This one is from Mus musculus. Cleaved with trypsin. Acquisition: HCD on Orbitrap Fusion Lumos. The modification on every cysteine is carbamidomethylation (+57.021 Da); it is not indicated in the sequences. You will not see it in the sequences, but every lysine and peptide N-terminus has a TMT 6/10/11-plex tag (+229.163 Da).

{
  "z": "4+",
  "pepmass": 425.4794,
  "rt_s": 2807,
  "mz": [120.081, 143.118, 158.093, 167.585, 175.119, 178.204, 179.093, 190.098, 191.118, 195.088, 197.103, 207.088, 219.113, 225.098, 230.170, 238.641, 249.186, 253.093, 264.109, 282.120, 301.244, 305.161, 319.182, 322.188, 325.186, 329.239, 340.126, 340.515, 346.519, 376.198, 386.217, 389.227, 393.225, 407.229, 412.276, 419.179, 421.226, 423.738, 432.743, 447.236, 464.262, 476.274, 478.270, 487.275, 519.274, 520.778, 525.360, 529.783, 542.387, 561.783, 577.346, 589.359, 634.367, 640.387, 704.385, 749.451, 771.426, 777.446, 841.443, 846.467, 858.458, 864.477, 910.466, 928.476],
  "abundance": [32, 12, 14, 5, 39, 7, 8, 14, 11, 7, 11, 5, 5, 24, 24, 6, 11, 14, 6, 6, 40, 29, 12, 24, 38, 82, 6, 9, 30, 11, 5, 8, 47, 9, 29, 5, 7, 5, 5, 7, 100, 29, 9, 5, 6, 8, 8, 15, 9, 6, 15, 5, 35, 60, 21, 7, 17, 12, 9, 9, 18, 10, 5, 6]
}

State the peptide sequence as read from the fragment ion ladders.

The precursor ion at m/z 425.4794 carries charge 4+, so its neutral mass is 1697.888 Da.

y fragments, read from the C-terminus, starting with one water and one proton (19.018):
y1 175.119: +156.101 = R
y2 322.188: +147.069 = F
y3 393.225: +71.037 = A
y4 464.262: +71.037 = A
y5 577.346: +113.084 = L/I
y6 634.367: +57.021 = G
y7 771.426: +137.059 = H
y8 858.458: +87.032 = S
Step from the final y ion to the whole peptide (MH+): 840.44 = a stretch that the mass alone does not identify

In the b series, reading runs from the N-terminus and begins at a proton (1.007):
b1 329.239: +328.232 = V with the terminal +229.16
b2 476.274: +147.035 = M(+15.99)
b3 589.359: +113.085 = L/I
b4 704.385: +115.026 = D
b5 841.443: +137.058 = H
b6 928.476: +87.033 = S

The matched peptide is VM(ox)LDHSHGLAAFR, calculated mass 1697.887 Da. The ladders do not distinguish L from I.

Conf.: 99%
Peak labels: y(1) = 175.12, y(2) = 322.19, y(3) = 393.23, y(4) = 464.26, y(5) = 577.35, y(6) = 634.37, y(7) = 771.43, y(7) 2+ = 386.22, y(8) = 858.46, b(1) = 329.24, b(2) = 476.27, b(3) = 589.36, b(4) = 704.39, b(5) = 841.44, b(5) 2+ = 421.23, b(6) = 928.48, b(8) 2+ = 561.78, y(1)-NH3 = 158.09, y(2)-NH3 = 305.16, y(3)-NH3 = 376.20, y(4)-NH3 = 447.24, b(2)-CH4SO = 412.28, b(3)-CH4SO = 525.36, b(4)-CH4SO = 640.39, b(5)-CH4SO = 777.45, b(6)-CH4SO = 864.48, b(6)-H2O = 910.47, a(1) = 301.24, internal AF-CO = 191.12, internal HG = 195.09, internal HS-CO = 197.10, internal HS-H2O = 207.09, internal AF = 219.11, internal HS = 225.10, internal DH = 253.09, internal SHG-H2O = 264.11, internal SHG = 282.12, internal DHS = 340.13, internal HSHG = 419.18, immonium F = 120.08, tag ion = 230.17